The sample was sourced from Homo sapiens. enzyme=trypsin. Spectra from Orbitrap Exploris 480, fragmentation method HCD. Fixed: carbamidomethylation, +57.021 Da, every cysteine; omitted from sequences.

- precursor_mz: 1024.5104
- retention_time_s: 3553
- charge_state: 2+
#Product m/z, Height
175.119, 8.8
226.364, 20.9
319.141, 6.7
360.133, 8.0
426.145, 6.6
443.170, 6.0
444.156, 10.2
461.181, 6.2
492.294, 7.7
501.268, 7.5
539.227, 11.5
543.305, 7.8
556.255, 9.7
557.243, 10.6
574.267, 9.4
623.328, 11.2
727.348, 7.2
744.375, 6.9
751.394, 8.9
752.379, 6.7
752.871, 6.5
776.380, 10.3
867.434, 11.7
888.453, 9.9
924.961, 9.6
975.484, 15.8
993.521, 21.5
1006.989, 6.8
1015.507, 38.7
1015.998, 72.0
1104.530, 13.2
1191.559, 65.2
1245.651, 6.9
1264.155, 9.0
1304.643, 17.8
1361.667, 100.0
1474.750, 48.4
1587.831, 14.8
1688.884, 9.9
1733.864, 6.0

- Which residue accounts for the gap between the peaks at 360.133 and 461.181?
  The separation is 101.048, consistent with threonine (T) at residue mass 101.048.

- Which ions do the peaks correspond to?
  y1 +R (175.119), y4 +GIF (492.294), y5 +M (623.328), y6 +Q (751.394), y7 +H (888.453), y8 +S (975.484), y9 +E (1104.530), y10 +S (1191.559), y11 +I (1304.643), y12 +G (1361.667), y13 +L (1474.750), y14 +L (1587.831), y15 +T (1688.884), y16^2+ +C (924.961), b3 +QAC (360.133), b4 +T (461.181), b5 +L (574.267), b7 +LG (744.375), b4-H2O (443.170), b4-NH3 (444.156), b5-H2O (556.255), b5-NH3 (557.243), b7-NH3 (727.348), precursor-H2O^2+ (1015.507), precursor-NH3^2+ (1015.998)

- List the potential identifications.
  QACTLLGISESHQMGIFR (prob. 99%)

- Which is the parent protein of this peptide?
  Unconventional myosin-Va (MYO5A, Q9Y4I1), residues 310 to 327.

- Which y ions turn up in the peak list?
  y1, y4, y5, y6, y7, y8, y9, y10, y11, y12, y13, y14, y15 and y16.